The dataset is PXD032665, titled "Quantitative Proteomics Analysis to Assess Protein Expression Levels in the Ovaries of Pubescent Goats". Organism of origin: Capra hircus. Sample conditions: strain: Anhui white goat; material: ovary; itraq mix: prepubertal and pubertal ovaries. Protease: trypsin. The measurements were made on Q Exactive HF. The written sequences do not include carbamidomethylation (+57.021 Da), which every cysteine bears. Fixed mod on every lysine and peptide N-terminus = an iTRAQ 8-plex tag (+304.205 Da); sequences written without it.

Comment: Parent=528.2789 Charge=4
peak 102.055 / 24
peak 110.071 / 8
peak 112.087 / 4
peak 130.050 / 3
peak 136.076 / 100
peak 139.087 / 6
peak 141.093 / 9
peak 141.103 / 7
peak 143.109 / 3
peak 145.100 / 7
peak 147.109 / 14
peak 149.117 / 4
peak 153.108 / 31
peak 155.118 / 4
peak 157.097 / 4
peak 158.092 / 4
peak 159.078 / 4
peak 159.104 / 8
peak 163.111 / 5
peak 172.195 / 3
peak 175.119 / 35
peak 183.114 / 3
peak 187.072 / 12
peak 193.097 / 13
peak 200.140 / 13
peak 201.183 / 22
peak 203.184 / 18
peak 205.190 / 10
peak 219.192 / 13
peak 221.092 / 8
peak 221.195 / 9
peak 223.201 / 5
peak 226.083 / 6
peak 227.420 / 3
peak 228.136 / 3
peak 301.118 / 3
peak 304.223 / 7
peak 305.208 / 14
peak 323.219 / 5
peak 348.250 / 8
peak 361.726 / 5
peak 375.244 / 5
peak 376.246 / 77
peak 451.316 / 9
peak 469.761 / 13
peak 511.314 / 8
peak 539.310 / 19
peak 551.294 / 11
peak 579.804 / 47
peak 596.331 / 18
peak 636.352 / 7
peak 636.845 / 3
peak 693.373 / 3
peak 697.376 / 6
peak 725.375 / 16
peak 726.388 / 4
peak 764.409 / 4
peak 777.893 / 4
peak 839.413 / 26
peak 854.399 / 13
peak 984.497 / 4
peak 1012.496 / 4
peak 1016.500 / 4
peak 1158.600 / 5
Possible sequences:
1. AYGENIGYSEKDR: very strong
Modified residues: only the fixed ones | Calculated mass: 2109.0952 Da | Backbone bonds with an ion: 10 of 12 | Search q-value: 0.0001
Fragment assignments: 175.119: y1 | 361.726: y3++ | 469.761: y5++ | 551.294: y6++ | 1158.600: y7 | 579.804: y7++ | 636.352: y8++ | 693.373: y9++ | 376.246: b1 | 539.310: b2 | 596.331: b3 | 725.375: b4 | 839.413: b5 | 158.092: y1-NH3 | 777.893: y11-NH3++ | 348.250: a1 | 511.314: a2 | 697.376: a4 | 159.078: internal GE-CO | 187.072: internal GE | 193.097: internal YG-CO | 221.092: internal YG | 764.409: internal SEKD | 102.055: imm. E | 112.087: imm. R-NH3 | 136.076: imm. Y